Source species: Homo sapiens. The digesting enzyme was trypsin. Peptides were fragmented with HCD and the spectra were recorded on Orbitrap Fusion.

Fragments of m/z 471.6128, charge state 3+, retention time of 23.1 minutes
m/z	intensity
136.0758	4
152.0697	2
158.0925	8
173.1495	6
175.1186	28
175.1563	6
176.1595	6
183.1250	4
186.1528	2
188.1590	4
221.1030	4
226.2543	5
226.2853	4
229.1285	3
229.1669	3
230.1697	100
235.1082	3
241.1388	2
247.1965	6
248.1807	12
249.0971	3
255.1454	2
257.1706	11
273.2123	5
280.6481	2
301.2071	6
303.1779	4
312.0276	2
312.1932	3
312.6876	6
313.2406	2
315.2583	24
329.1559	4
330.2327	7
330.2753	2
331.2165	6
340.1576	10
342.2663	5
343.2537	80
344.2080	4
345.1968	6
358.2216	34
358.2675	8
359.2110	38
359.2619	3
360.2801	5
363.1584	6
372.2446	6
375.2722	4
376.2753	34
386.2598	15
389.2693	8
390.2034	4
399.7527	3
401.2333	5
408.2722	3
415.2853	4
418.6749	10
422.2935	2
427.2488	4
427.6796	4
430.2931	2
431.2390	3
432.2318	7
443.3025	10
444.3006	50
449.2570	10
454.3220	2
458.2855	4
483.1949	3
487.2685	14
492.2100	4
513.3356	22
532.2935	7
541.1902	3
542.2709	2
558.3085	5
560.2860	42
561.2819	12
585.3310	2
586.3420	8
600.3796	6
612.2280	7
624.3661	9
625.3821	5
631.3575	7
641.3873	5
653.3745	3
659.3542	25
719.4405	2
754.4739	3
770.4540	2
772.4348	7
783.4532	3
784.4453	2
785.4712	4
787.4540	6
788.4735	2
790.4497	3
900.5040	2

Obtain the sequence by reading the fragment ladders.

Precursor neutral mass is 1411.817 Da (m/z 471.6128, charge state 3+).

y series, read from the C-terminus, beginning at water plus a proton (19.018):
y1 376.2753: +357.2575 = K(+229.16)
y2 513.3356: +137.0603 = H
y3 641.3873: +128.0517 = Q
y4 754.4739: +113.0866 = L/I
Remaining mass between the last y ion and MH+: 658.35 = a gap, left open

Here is the b series, read from the N-terminus and starting from a proton (1.007):
b1 345.1968: +344.1895 = D with the terminal +229.16
b2 432.2318: +87.0350 = S
b3 560.2860: +128.0542 = Q
b4 659.3542: +99.0682 = V
b5 772.4348: +113.0806 = L/I
b6 900.5040: +128.0692 = Q
(MH+ - H2O) less the final b ion: 494.31 = possibly H + K(+229.16) (order not shown)

Assigned peptide [TMT6plex]-DSQVLQHK[TMT6plex], theoretical mass 1411.819 Da. The mass differences alone cannot distinguish L from I.

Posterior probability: 0.99
Matched peaks: tag ion (230.17) | y2(2+) (257.17) | y3-17(2+) (312.69) | b1 (345.20) | y1-18 (358.27) | y1 (376.28) | b2 (432.23) | y2 (513.34) | a3 (532.29) | b3-18 (542.27) | b3 (560.29) | y3-17 (624.37) | a4 (631.36) | y3 (641.39) | b4 (659.35) | y4 (754.47) | b5 (772.43) | b6 (900.50)